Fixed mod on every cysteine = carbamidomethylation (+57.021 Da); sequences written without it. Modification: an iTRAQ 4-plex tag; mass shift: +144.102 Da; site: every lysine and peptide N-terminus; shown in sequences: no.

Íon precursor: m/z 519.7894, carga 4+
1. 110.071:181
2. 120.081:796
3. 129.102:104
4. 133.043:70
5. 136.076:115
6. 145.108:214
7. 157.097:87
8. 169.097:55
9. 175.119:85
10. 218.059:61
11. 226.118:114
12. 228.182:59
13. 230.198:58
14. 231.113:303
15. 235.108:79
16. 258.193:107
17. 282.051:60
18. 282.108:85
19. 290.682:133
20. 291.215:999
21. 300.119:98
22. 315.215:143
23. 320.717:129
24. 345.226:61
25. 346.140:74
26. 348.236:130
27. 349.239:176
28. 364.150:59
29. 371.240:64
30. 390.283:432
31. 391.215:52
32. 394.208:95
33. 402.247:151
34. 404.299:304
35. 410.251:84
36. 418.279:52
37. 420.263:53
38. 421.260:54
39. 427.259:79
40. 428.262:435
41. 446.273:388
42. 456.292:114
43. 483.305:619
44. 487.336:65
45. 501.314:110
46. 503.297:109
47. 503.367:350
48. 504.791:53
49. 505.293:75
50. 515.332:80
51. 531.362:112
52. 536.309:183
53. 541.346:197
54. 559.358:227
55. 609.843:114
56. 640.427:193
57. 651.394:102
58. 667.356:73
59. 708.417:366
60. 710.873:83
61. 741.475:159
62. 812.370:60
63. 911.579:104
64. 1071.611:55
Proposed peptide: LSTLPSDFCGLTHLVK (confidence 99%)
Mods: only the fixed ones
Precursor error: -2.1 ppm
Intensity explained: 59%
Bonds covered: 14 of 15
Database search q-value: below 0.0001
Taxon: Mus musculus
Order taken from the database: G10-L11
Labelled peaks: 110.071 -> H immonium | 120.081 -> F immonium | 133.043 -> C(cam) immonium | 145.108 -> tag ion | 218.059 -> internal CG | 230.198 -> a1+ | 258.193 -> b1+ | 282.108 -> internal PSD-H2O | 291.215 -> y1+ | 300.119 -> internal PSD | 320.717 -> y4++ | 345.226 -> b2+ | 371.240 -> y5++ | 390.283 -> y2+ | 418.279 -> a3+ | 428.262 -> b3-H2O+ | 446.273 -> b3+ | 456.292 -> y7++ | 503.367 -> y3+ | 531.362 -> a4+ | 536.309 -> y8++ | 541.346 -> b4-H2O+ | 559.358 -> b4+ | 609.843 -> y9++ | 640.427 -> y4+ | 667.356 -> y10++ | 710.873 -> y11++ | 741.475 -> y5+ | 911.579 -> y7+ | 1071.611 -> y8+

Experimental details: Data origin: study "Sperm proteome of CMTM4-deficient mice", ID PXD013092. Sample origin: Mus musculus. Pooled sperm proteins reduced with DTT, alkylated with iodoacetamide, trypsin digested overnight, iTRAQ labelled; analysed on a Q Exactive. Recorded for this sample: material: sperm; itraq mix: Cmtm4 knockout and wild type. Peptides were generated by digestion with trypsin. Measured on Q Exactive.